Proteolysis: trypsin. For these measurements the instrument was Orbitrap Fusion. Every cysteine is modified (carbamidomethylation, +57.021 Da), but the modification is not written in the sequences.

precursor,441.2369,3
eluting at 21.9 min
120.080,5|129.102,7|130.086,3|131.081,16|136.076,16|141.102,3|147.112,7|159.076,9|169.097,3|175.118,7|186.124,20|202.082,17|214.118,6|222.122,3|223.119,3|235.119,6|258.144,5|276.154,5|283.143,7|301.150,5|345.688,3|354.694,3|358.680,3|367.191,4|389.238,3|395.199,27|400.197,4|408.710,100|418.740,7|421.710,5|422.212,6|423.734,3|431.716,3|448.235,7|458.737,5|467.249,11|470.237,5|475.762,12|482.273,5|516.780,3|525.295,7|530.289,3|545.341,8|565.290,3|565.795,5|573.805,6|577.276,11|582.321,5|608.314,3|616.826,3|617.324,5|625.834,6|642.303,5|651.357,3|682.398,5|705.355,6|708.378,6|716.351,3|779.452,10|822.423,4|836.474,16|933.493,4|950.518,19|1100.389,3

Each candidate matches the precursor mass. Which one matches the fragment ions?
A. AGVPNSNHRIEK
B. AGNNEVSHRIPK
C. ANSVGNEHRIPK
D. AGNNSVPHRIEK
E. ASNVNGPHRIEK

It's E: ASNVNGPHRIEK. Matched fragment ions of the b and y series: 6 for A, 2 for B, 6 for C, 7 for D and 14 for E.

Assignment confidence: 99%
Interpreted peaks:
- y(1), 147.112
- y(2), 276.154
- y(3), 389.238
- y(4), 545.341
- y(5), 682.398
- y(6), 779.452
- y(7), 836.474
- y(7)++, 418.740
- y(8), 950.518
- y(8)++, 475.762
- y(9)++, 525.295
- y(10)++, 582.321
- y(11)++, 625.834
- b(2), 159.076
- y(1)-H2O, 129.102
- y(1)-NH3, 130.086
- y(2)-H2O, 258.144
- y(8)-NH3, 933.493
- y(8)-NH3++, 467.249
- y(9)-NH3++, 516.780
- y(10)-NH3++, 573.805
- y(11)-H2O++, 616.826
- y(11)-NH3++, 617.324
- a(2), 131.081
- int(SNV), 301.150